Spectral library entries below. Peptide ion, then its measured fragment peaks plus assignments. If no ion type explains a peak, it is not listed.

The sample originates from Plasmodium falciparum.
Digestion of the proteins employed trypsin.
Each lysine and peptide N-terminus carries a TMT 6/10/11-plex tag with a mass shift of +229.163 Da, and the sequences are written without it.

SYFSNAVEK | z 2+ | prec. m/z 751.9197
120.081 29 <Imm-F>, 136.076 88 <Imm-Y>, 230.170 999 <whole tag>, 289.207 103 <a1>, 317.201 366 <b1>
376.275 375 <y1>, 452.270 126 <a2>, 480.265 246 <b2>, 505.317 231 <y2>, 599.339 92 <a3>
604.388 139 <y3>, 627.332 159 <b3>, 675.423 102 <y4>, 686.368 31 <a4>, 714.367 82 <b4>
742.907 143 <prec-H2O^2>, 743.396 122 <prec-NH3^2>, 789.465 77 <y5>, 800.409 28 <a5>, 810.397 35 <b5-H2O>
828.406 187 <b5>, 871.448 45 <a6>, 876.496 194 <y6>, 899.444 279 <b6>, 970.514 27 <a7>
998.512 147 <b7>, 1023.565 139 <y7>, 1127.550 115 <b8>, 1186.626 88 <y8>
How sure: confident, 99%

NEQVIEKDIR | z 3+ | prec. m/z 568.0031
102.055 21 <Imm-E>, 112.087 31 <Imm-R-NH3>, 158.092 40 <y1-NH3>, 175.119 274 <y1>, 230.170 290 <whole tag>
271.176 53 <y2-NH3>, 288.202 999 <y2>, 344.212 60 <b1>, 473.255 65 <b2>, 473.292 41 <KD internal>
601.313 107 <b3>, 602.333 32 <EKD internal>, 650.388 37 <b7^2>, 672.384 17 <a4>, 699.388 41 <b8-NH3^2>
700.381 84 <b4>, 707.899 704 <b8^2>, 715.418 32 <IEKD internal>, 813.468 36 <b5>, 942.514 29 <b6>
1002.616 17 <y6>
How sure: confident, 99%

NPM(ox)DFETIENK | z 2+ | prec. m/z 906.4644
120.081 31 <Imm-F>, 230.170 884 <whole tag>, 316.217 223 <a1>, 344.212 446 <b1>, 376.275 188 <y1>
473.290 28 <y2-NH3>, 490.318 156 <y2>, 524.302 26 <b3-CH4SO>, 619.360 132 <y3>, 639.329 110 <b4-CH4SO>
703.326 38 <b4>, 732.445 61 <y4>, 786.397 16 <b5-CH4SO>, 833.492 78 <y5>, 874.465 999 <prec-CH4SO^2>
897.460 42 <prec-H2O^2>, 915.440 57 <b6-CH4SO>, 962.530 44 <y6>, 1016.482 31 <b7-CH4SO>, 1109.603 147 <y7>
1129.567 28 <b8-CH4SO>, 1224.620 45 <y8>, 1258.606 30 <b9-CH4SO>, 1404.717 183 <y10-CH4SO>
How sure: confident, 99%